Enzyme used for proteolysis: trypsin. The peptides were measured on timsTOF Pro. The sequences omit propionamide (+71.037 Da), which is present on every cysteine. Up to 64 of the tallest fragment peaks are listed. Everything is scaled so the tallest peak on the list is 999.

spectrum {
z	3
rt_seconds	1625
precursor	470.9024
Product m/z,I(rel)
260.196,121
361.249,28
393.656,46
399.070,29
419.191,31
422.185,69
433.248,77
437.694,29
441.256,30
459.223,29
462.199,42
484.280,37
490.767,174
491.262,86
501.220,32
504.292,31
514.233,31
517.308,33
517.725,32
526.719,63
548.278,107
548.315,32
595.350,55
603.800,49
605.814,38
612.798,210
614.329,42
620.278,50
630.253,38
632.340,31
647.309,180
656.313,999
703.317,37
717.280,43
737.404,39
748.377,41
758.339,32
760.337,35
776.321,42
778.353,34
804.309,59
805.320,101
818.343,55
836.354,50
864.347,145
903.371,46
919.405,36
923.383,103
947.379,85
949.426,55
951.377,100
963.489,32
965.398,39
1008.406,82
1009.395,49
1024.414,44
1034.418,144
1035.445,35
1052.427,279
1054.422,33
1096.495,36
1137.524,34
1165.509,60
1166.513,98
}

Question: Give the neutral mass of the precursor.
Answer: 1409.685 Da, found by subtracting 1.00728 from the m/z and multiplying the difference by 3.

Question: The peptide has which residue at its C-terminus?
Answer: Residue: lysine (K).

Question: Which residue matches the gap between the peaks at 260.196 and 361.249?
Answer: With a residue mass of 101.048, threonine (T) matches the gap of 101.053.

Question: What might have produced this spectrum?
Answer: VSEDDRNSFTLK - firm, 99%

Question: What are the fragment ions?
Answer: 260.196 y2+; 361.249 y3+; 595.350 y5+; 433.248 y7++; 490.767 y8++; 548.278 y9++; 612.798 y10++; 656.313 y11++; 903.371 b8+; 963.489 y8-NH3+; 603.800 y10-H2O++; 647.309 y11-H2O++